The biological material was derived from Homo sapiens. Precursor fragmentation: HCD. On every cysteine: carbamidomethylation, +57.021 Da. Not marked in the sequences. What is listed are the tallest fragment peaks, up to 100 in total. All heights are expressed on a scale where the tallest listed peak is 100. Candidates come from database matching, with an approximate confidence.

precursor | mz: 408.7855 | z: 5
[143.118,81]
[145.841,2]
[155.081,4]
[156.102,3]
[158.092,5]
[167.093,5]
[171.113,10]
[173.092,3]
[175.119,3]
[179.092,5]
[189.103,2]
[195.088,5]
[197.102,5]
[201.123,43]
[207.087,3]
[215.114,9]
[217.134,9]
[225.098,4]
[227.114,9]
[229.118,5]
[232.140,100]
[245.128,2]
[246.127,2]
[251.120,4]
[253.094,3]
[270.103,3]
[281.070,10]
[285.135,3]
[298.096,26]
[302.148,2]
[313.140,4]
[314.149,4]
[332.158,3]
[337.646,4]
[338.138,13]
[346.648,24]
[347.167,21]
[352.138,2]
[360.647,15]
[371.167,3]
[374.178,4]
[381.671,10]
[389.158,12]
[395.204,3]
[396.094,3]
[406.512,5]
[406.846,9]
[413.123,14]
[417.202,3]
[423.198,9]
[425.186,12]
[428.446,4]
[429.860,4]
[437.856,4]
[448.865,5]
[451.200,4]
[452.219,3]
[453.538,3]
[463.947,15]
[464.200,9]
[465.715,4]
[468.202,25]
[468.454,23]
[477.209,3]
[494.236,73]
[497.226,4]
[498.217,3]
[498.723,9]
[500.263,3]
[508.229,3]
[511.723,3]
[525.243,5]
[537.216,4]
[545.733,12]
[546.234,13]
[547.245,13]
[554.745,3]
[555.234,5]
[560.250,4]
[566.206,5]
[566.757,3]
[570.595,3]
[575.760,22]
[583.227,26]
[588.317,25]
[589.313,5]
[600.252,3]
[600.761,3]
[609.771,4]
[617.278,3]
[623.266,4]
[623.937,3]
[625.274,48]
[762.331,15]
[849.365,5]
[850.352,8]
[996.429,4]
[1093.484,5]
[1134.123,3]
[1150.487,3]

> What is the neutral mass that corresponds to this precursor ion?
Take the m/z, subtract 1.00728, multiply what remains by 5, and you get 2038.891 Da.

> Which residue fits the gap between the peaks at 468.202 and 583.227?
The residue matching the gap of 115.025 is aspartate (D), residue mass 115.027.

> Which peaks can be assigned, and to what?
143.118 is a2+; 155.081 is internal GP; 158.092 is y1-NH3+; 167.093 is internal GH-CO; 171.113 is b2+; 175.119 is y1+; 195.088 is internal GH; 197.102 is internal SH-CO; 201.123 is internal DL-CO; 207.087 is internal SH-H2O; 215.114 is y2-NH3+; 217.134 is internal PF-CO; 225.098 is internal SH; 229.118 is internal DL; 232.140 is y2+; 245.128 is internal PF; 253.094 is internal HD; 270.103 is internal CH-CO; 298.096 is internal CH; 302.148 is internal GPF; 313.140 is y5++; 314.149 is internal PFS-H2O; 332.158 is internal PFS; 347.167 is y3+; 381.671 is y6++; 413.123 is internal CHD; 423.198 is internal HDLG; 425.186 is y7++; 429.860 is y11+++; 448.865 is y12+++; 468.202 is b4+; 477.209 is y4-NH3+; 494.236 is y4+; 498.723 is y8++; 547.245 is y9++; 555.234 is a5+; 566.757 is y10-H2O++; 570.595 is y15+++; 575.760 is y10++; 583.227 is b5+; 623.937 is y16+++; 625.274 is y5+; 762.331 is y6+; 849.365 is y7+; 996.429 is y8+; 1093.484 is y9+

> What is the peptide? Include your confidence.
GLCHDLGHGPFSHMFDGR (almost certain, 99%)

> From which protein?
Deoxynucleoside triphosphate triphosphohydrolase SAMHD1 (SAMHD1, Q9Y3Z3), residues 203 to 220.

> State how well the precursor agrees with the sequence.
Taking 408.7851 as the calculated m/z, the error equals +1.0 ppm.

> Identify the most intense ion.
It is y2+ at m/z 232.140: the last 2 residues (GR), charge 1+.